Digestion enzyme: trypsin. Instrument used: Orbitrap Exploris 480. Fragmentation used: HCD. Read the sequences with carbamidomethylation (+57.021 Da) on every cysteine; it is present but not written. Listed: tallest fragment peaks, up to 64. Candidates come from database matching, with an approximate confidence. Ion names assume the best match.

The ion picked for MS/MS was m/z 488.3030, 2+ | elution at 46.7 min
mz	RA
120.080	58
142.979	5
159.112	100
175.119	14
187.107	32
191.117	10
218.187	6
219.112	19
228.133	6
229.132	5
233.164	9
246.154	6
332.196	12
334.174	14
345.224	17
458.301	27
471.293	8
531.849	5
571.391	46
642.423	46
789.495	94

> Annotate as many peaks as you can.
{"Imm-F": 120.080, "a2": 159.112, "y1": 175.119, "b2": 187.107, "int. FA-CO": 191.117, "int. FA": 219.112, "y2-NH3": 229.132, "y2": 246.154, "int. FAL": 332.196, "b3": 334.174, "y3": 345.224, "y4": 458.301, "y5": 571.391, "y6": 642.423, "y7": 789.495}

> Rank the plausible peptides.
SVFALLVAR (very strong)